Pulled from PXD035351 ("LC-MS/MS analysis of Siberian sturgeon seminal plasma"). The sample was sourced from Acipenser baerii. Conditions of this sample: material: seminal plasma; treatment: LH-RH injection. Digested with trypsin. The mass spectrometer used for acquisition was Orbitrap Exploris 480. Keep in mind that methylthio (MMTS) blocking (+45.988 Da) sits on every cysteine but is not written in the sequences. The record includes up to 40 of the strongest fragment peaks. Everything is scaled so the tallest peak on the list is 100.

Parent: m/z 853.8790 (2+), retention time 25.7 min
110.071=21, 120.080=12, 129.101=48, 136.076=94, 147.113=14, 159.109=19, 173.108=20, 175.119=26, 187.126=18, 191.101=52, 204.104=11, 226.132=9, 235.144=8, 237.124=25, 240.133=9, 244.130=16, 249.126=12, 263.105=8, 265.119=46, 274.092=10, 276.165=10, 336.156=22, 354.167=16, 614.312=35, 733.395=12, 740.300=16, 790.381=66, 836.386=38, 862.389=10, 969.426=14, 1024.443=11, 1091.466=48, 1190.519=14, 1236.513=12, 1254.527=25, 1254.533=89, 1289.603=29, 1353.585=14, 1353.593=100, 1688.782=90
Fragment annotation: 136.076 is Imm-Y; 191.101 is y2; 237.124 is internal-YT-CO; 240.133 is b2-H2O; 265.119 is internal-YT; 336.156 is y3-H2O; 354.167 is y3; 614.312 is b6; 862.389 is b8; 1091.466 is b11; 1236.513 is b12-H2O; 1254.533 is b12; 1289.603 is b13-CH4SO; 1353.593 is b13
Shortlist:
1. KEADAVTM[+15.9949]DGGYVYTA, 90%
Share of listed intensity explained: 51%
Precursor neutral mass: 1705.743 Da